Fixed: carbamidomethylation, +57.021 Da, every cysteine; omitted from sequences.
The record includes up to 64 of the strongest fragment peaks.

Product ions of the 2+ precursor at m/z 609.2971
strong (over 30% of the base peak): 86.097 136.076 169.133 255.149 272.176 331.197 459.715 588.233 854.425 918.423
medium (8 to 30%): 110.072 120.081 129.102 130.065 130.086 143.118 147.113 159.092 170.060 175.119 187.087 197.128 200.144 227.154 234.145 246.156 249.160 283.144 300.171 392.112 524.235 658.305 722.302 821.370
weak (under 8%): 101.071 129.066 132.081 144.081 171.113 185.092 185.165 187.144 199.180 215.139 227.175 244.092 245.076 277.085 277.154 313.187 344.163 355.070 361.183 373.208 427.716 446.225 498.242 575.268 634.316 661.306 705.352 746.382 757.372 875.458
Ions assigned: 86.097 (immonium L/I) | 129.102 (y1-H2O+) | 130.086 (y1-NH3+) | 147.113 (y1+) | 159.092 (immonium W) | 169.133 (internal PV-CO) | 185.092 (internal PS) | 197.128 (internal PV) | 234.145 (y2+) | 245.076 (internal ED) | 272.176 (a2+) | 277.085 (internal M[Oxidation]E) | 300.171 (b2+) | 313.187 (y3-H2O+) | 331.197 (y3+) | 344.163 (internal PVM[Oxidation]) | 392.112 (internal M[Oxidation]ED) | 427.716 (y8-CH4SO++) | 446.225 (y4+) | 459.715 (y8++) | 575.268 (y5+) | 588.233 (internal PVM[Oxidation]ED) | 658.305 (y6-CH4SO+) | 722.302 (y6+) | 757.372 (y7-CH4SO+) | 821.370 (y7+) | 854.425 (y8-CH4SO+) | 918.423 (y8+)
Interpretation: WLPVM[Oxidation]EDPSK
Confidence in the match: confident, 99%
Also possible: none found
Modifications: oxidation on M5 | Mass error: -0.1 ppm | Bonds covered: 8 of 9 | Protein match: Serine-pyruvate aminotransferase/archaeal aspartate aminotransferase (Anamo_1703, I4BYD9) | Observed mass: 1216.580 Da | Order taken from the database: W1-L2

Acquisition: The sample: organism: SEM1b microbial consortium (Ruminiclostridium thermocellum, Coprothermobacter proteolyticus, Methanothermobacter thermautotrophicus and others); material: cells from culture; medium: spruce cellulose medium; time: 23 h. Proteins were proteolysed with trypsin. The peptide ions were fragmented by HCD; the mass spectrometer was Q Exactive.